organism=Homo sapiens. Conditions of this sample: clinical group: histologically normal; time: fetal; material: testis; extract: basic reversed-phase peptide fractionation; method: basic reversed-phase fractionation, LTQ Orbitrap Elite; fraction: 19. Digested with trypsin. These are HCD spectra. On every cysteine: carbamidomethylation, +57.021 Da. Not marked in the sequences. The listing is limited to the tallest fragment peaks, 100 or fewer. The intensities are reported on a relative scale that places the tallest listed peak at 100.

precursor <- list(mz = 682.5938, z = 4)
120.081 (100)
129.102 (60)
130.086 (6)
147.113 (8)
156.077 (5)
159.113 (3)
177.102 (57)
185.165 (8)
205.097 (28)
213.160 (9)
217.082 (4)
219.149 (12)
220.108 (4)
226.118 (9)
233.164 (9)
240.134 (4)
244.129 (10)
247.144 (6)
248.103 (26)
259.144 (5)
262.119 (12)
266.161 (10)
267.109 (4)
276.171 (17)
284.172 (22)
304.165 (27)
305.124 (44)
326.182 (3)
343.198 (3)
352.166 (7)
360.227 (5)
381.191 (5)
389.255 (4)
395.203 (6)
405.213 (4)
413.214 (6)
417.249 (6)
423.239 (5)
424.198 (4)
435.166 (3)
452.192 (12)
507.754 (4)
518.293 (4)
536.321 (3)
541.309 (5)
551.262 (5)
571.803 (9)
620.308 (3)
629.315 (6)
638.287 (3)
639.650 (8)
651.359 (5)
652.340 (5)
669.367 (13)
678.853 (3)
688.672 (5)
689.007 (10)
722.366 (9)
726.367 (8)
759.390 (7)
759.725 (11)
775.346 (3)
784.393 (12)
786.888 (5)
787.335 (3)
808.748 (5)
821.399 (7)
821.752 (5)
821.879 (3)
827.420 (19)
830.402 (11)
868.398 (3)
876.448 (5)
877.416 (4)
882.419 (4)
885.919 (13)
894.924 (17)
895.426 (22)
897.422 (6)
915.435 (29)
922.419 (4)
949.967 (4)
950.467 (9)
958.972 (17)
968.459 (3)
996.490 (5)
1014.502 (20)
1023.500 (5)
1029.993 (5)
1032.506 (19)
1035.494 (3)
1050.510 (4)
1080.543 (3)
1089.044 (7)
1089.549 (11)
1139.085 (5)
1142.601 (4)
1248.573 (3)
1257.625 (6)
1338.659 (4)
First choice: [Carbamyl]-GFGFVLFKESESVDKVMDQKEHK, 99%
Modifications: carbamylation on the N-terminus | Formula: C122H187N31O38S | Precursor error: +3.2 ppm | Matched intensity: 88% | Protein match: Heterogeneous nuclear ribonucleoprotein D0 (HNRNPD, Q14103) | Stretches of unproven order: none
Peaks accounted for:
147.113,y1
284.172,y2
413.214,y3
541.309,y4
669.367,y5
784.393,y6
915.435,y7
1014.502,y8
507.754,y8(2+)
1142.601,y9
571.803,y9(2+)
1257.625,y10
629.315,y10(2+)
678.853,y11(2+)
722.366,y12(2+)
786.888,y13(2+)
830.402,y14(2+)
894.924,y15(2+)
958.972,y16(2+)
639.650,y16(3+)
1032.506,y17(2+)
688.672,y17(3+)
1089.044,y18(2+)
726.367,y18(3+)
759.390,y19(3+)
827.420,y21(3+)
876.448,y22(3+)
248.103,b2
305.124,b3
452.192,b4
551.262,b5
1029.993,b18(2+)
129.102,y1-18
130.086,y1-17
266.161,y2-18
395.203,y3-18
651.359,y5-18
652.340,y5-17
326.182,y5-18(2+)
897.422,y7-18
996.490,y8-18
620.308,y10-18(2+)
821.399,y14-18(2+)
885.919,y15-18(2+)
949.967,y16-18(2+)
950.467,y16-17(2+)
1023.500,y17-18(2+)
1080.543,y18-17(2+)
220.108,a2
424.198,a4
177.102,internal FG-28
185.165,internal VL-28
205.097,internal FG
213.160,internal VL
217.082,internal ES
219.149,internal FV-28
244.129,internal DK
247.144,internal FV
267.109,internal EH
276.171,internal FK
304.165,internal GFV
343.198,internal VDK
352.166,internal FGF
360.227,internal FVL
389.255,internal LFK
405.213,internal FKE
417.249,internal GFVL
120.081,F immonium
689.007,y17(3+)+i
759.725,y19(3+)+i
895.426,y15(2+)+i
1089.549,y18(2+)+i